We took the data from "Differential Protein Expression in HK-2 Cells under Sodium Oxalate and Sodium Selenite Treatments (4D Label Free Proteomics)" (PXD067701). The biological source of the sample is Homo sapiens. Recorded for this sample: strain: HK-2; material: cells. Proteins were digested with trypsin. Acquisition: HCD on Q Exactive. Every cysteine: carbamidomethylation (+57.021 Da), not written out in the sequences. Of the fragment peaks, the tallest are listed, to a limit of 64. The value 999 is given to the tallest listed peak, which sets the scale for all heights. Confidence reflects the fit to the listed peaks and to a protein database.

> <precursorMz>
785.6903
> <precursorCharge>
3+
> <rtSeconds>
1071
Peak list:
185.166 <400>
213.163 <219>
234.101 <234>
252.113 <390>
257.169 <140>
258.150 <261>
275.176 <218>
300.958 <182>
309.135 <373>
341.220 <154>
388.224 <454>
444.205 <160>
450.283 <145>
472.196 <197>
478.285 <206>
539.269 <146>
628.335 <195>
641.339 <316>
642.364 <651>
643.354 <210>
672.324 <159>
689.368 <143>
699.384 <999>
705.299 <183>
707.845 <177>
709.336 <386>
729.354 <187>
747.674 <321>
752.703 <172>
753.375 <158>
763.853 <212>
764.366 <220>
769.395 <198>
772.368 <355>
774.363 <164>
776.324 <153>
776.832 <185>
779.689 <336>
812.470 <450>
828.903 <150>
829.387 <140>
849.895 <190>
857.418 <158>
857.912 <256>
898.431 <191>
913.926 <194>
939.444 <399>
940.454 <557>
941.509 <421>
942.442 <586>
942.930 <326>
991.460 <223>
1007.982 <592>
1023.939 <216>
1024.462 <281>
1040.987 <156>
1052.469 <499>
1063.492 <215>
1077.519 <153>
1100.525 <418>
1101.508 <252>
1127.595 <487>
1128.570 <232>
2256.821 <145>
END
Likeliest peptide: GGHGYGGAGDASSGFHGGHFVHMR
Confidence: highly likely
Theoretical neutral mass: 2354.0148 Da; Share of listed intensity explained: 28%; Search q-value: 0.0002; Organism: Homo sapiens; Order not fixed by the main ion series: G7-A8, G9-D10, A11-F15, G17-H19, F20-R24
Peak labels: 689.368 -> y5; 940.454 -> y8; 1077.519 -> y9; 539.269 -> y9++; 763.853 -> y14++; 849.895 -> y16++; 913.926 -> y18++; 942.442 -> y19++; 1023.939 -> y20++; 1052.469 -> y21++; 747.674 -> y22+++; 252.113 -> b3; 309.135 -> b4; 472.196 -> b5; 672.324 -> y5-NH3; 234.101 -> b3-H2O; 444.205 -> a5; 779.689 -> prec-H2O+++